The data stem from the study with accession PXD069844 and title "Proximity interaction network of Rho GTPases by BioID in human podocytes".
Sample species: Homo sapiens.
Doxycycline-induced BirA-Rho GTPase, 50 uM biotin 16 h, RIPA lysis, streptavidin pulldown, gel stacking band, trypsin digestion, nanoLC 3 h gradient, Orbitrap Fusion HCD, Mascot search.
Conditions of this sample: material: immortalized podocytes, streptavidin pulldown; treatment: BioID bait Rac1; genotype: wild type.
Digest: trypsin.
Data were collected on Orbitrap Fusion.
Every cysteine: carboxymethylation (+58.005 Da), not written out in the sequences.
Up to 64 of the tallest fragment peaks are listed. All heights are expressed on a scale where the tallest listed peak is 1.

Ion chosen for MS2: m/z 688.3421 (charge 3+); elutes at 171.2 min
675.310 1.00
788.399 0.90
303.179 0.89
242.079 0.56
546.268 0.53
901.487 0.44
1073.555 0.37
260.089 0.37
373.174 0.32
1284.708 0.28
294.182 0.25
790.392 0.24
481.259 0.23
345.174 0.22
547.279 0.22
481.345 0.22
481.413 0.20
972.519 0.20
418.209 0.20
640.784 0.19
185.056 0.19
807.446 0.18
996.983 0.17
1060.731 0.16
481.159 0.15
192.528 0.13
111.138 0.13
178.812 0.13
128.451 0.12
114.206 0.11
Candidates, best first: {"DSGLFCVPLTALLEQDQR": "99%"}
PTMs: only the fixed ones; Calculated monoisotopic mass: 2062.0041 Da; Precursor error: +0.2 ppm; Cleavages seen: 10 of 17; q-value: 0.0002
Labelled peaks:
675.310 1.00 y5
788.399 0.90 y6
303.179 0.89 y2
242.079 0.56 b3-H2O
546.268 0.53 y4
901.487 0.44 y7
1073.555 0.37 y9
260.089 0.37 b3
373.174 0.32 b4
1284.708 0.28 unassigned
294.182 0.25 unassigned
790.392 0.24 unassigned
481.259 0.23 unassigned
345.174 0.22 unassigned
547.279 0.22 unassigned
481.345 0.22 unassigned
481.413 0.20 unassigned
972.519 0.20 y8
418.209 0.20 y3
640.784 0.19 unassigned
185.056 0.19 b2-H2O
807.446 0.18 unassigned
996.983 0.17 unassigned
1060.731 0.16 unassigned
481.159 0.15 unassigned
192.528 0.13 unassigned
111.138 0.13 unassigned
178.812 0.13 unassigned
128.451 0.12 unassigned
114.206 0.11 unassigned